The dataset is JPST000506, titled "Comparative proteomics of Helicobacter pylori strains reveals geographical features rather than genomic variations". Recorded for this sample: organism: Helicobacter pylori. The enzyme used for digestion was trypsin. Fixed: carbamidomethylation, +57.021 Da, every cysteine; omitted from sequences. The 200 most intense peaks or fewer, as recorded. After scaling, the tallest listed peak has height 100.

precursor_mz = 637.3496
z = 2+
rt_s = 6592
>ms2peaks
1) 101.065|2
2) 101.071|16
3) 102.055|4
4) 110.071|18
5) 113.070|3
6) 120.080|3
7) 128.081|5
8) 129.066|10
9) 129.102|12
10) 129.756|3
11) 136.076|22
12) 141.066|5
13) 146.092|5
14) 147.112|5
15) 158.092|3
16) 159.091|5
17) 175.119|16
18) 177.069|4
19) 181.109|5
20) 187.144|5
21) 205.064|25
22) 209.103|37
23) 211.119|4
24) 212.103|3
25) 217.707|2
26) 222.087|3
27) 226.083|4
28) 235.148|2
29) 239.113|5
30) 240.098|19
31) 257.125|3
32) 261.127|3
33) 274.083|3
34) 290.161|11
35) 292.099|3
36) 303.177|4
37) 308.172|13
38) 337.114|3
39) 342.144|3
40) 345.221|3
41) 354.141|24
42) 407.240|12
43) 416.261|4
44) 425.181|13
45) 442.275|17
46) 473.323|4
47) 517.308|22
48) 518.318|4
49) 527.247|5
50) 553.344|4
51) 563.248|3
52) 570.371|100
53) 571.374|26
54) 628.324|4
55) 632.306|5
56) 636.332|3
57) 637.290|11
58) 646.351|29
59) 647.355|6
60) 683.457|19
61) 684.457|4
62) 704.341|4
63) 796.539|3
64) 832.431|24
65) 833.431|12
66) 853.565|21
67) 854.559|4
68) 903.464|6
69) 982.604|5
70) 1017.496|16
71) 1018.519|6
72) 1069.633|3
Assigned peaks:
ion	m/z
y1 +K	147.112
y4 +GLR	473.323
y5 +P	570.371
y6 +I	683.457
y7 +L	796.539
y8 +G	853.565
y9 +E	982.604
y10 +S	1069.633
b2 +M[+15.9949]G	205.064
b3 +S	292.099
y1-H2O	129.102
y5-NH3	553.344
b2-CH4SO	141.066
b3-H2O	274.083
b6-CH4SO	527.247
a2	177.069
immonium E	102.055
y5 iso1	571.374
y6 iso1	684.457
What it could be:
  M[+15.9949]GSEGLIPGLRK | secure, 99%
Chemical formula: C54H96N16O17S; Mass error: -1.1 ppm; Share of listed intensity explained: 35%; Cleavages seen: 8 of 11; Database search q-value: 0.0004; Organism: Helicobacter pylori
Likely interfering peptide: QQNAWETIQR (2+, m/z 637.32): y1 175.119, b2 257.125, y2 303.177, y3 416.261, y4 517.308, y5 646.351, y6 832.431, y7 903.464